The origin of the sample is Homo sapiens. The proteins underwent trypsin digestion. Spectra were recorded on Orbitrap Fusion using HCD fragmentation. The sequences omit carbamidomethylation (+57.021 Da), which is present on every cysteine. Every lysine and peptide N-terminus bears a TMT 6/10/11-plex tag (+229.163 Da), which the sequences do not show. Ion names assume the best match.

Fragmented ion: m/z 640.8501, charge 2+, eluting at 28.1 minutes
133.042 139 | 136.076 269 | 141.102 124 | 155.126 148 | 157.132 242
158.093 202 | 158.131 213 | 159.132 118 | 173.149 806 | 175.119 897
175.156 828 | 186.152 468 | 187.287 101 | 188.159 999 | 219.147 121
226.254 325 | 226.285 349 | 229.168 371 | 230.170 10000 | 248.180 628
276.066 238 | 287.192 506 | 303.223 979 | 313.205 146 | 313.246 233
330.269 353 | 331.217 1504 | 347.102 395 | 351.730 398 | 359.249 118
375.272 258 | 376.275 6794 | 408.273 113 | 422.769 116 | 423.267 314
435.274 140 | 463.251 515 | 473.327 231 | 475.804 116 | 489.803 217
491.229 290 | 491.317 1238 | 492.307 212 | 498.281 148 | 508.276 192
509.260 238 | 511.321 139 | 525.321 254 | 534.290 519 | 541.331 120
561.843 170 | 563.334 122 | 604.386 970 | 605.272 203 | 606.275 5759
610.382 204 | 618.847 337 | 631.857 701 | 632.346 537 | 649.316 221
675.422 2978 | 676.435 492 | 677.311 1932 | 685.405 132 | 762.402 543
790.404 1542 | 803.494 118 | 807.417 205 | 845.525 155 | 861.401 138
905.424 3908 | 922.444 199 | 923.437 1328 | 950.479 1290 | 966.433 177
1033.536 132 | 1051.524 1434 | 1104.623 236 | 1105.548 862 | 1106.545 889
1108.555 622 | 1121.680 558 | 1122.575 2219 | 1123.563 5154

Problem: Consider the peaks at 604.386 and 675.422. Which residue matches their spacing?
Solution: A difference of 71.036 is observed; it matches alanine (A), residue mass 71.037.

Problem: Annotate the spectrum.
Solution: 376.275 -> y1 | 604.386 -> y3 | 675.422 -> y4 | 950.479 -> y6 | 331.217 -> b1 | 606.275 -> b3 | 677.311 -> b4 | 905.424 -> b6 | 359.249 -> y1-NH3 | 303.223 -> a1 | 463.251 -> a2 | 649.316 -> a4 | 276.066 -> int(CD) | 347.102 -> int(CDA) | 133.042 -> immonium C(cam) | 230.170 -> cleaved tag

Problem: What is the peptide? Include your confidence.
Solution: TCDALDK
Posterior probability: 0.90

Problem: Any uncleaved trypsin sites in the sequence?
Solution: Missed cleavages: none.

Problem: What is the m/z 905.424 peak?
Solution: m/z 905.424 corresponds to b6, i.e. the first 6 residues (TCDALD), charge 1+.